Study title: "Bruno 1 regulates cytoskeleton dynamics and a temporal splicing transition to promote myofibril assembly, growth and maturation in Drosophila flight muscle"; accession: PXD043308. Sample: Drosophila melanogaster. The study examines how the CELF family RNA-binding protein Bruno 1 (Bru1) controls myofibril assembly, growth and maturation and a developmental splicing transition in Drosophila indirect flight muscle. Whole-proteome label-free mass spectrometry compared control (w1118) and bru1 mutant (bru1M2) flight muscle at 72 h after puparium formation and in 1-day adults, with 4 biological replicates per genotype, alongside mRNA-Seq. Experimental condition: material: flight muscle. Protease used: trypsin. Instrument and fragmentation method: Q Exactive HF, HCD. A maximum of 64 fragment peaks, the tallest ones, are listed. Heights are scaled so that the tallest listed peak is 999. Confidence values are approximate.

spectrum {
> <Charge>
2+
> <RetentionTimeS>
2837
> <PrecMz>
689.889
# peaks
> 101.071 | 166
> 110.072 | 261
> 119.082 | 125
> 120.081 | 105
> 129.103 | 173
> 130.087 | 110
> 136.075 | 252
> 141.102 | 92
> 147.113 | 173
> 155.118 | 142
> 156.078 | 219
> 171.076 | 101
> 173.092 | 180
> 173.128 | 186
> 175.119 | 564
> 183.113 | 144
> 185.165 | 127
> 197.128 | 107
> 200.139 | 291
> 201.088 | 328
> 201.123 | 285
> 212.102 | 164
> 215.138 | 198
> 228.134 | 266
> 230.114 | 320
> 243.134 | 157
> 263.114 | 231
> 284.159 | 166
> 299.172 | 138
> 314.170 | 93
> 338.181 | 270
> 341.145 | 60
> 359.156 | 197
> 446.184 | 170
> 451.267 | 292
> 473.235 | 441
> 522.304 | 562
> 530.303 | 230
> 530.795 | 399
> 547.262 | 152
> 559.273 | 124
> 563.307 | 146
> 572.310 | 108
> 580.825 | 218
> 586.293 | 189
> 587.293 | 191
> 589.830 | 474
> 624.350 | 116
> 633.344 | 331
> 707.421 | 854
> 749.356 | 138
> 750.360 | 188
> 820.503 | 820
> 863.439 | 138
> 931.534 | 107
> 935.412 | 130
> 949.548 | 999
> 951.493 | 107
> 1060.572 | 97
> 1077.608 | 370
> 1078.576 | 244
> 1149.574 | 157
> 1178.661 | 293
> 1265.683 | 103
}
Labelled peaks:
- 175.119: y1+ +R
- 338.181: y2+ +Y
- 451.267: y3+ +L
- 522.304: y4+ +A
- 707.421: y5+ +K[+57.0215]
- 820.503: y6+ +I
- 949.548: y7+ +E
- 1077.608: y8+ +Q
- 1178.661: y9+ +T
- 589.830: y9++
- 1265.683: y10+ +S
- 633.344: y10++
- 201.123: b2+ +LS
- 559.273: b5+ +TQE
- 931.534: y7-H2O+
- 1060.572: y8-NH3+
- 530.303: y8-H2O++
- 530.795: y8-NH3++
- 580.825: y9-H2O++
- 183.113: b2-H2O+
- 284.159: b3-H2O+
- 173.128: a2+
- 212.102: int TQ-H2O
- 215.138: int EI-CO
- 230.114: int TQ
- 243.134: int EI
- 341.145: int TQE-H2O
- 359.156: int TQE
- 101.071: Imm-Q
- 136.075: Imm-Y
Match: LSTQEIK[+57.0215]ALYR 90%
Elemental formula: C61H103N17O19 | Calculated mass: 1377.7616 Da | Matched intensity: 62% | Cleavages seen: 10 of 10 | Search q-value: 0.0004 | From protein: Cytochrome c oxidase subunit 4 (COX4, Q9VIQ8) | Location: 86-96 | Species: Drosophila melanogaster | Residues the ladder does not order: none